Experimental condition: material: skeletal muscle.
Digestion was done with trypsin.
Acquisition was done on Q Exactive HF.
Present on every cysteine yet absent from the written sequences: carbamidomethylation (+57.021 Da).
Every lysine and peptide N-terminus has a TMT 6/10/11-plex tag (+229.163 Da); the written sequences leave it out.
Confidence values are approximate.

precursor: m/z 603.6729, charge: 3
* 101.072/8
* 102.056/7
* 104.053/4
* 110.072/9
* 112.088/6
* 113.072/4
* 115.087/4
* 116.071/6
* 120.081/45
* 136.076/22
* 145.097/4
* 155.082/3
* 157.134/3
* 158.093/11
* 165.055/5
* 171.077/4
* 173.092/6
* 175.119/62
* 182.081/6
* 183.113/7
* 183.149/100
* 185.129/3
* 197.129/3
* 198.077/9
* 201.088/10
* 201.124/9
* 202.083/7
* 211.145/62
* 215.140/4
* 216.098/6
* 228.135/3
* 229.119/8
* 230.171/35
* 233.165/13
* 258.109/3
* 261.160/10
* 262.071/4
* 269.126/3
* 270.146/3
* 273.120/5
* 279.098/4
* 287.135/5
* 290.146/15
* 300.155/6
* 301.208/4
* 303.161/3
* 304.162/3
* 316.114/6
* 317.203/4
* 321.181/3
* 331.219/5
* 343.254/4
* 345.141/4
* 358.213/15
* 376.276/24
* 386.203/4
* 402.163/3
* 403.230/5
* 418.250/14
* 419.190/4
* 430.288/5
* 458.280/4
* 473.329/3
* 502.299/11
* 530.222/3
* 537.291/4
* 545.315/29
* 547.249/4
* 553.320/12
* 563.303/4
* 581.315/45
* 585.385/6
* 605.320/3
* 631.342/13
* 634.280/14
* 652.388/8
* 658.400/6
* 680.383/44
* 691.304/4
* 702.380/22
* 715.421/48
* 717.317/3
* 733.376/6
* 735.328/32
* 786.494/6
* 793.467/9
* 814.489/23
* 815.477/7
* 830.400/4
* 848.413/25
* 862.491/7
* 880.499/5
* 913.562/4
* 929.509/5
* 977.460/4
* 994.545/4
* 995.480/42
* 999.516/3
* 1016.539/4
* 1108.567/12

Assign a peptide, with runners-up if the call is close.
STYVLSNLAEVVER - 99%

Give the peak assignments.
175.12 y1, 581.32 b3, 680.38 b4, 230.17 whole tag, 702.38 y6, 136.08 imm(Y), 418.25 b2, 631.34 y5, 553.32 a3, 502.30 y4, 158.09 y1-NH3, 793.47 b5, 652.39 a4, 862.49 b6-H2O, 102.06 imm(E), 112.09 imm(R-NH3), 300.16 AEV internal, 880.50 b6, 403.23 y3, 287.14 y2-NH3, 929.51 y8, 994.55 b7, 1016.54 y9, 563.30 b3-H2O, 386.20 y3-NH3, 317.20 b1, 304.16 y2, 999.52 y9-NH3